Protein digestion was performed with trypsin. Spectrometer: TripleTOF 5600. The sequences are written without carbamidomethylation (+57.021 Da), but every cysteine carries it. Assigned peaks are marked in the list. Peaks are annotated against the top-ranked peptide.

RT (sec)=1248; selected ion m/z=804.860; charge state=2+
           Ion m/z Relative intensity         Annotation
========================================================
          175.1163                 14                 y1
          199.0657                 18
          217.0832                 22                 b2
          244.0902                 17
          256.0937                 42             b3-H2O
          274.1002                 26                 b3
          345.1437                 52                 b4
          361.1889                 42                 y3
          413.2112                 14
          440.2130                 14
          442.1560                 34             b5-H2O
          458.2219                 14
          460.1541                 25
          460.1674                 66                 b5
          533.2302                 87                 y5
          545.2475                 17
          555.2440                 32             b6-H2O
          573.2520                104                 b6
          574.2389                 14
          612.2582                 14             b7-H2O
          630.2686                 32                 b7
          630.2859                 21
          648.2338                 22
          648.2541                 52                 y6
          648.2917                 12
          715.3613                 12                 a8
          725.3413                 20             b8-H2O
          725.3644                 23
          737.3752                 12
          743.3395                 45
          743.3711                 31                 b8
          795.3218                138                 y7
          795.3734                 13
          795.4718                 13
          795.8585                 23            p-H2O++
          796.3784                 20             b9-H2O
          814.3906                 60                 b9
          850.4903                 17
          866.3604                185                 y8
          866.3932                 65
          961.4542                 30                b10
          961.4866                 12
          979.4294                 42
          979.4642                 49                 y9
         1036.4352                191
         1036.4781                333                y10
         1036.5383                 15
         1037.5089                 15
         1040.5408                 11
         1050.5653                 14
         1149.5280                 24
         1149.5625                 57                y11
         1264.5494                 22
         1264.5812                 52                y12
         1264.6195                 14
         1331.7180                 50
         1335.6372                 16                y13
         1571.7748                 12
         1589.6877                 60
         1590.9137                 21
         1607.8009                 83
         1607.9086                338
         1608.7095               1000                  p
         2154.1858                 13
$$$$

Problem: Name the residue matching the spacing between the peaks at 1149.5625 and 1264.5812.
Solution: Gap 115.0187: aspartate (D), residue mass 115.0269.

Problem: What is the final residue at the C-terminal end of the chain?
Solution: Arginine (R).

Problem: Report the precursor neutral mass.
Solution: Applying (m/z − 1.00728) × 2 yields 1607.705 Da.

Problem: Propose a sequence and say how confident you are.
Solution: DTGADIGLAFDGDADR (99%)

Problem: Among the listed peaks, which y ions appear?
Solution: y1, y3, y5, y6, y7, y8, y9, y10, y11, y12 and y13.

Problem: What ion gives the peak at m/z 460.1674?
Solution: m/z: 460.1674 | Ion: b5 | Description: the first 5 residues (DTGAD), charge 1+

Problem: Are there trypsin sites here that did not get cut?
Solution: None were missed.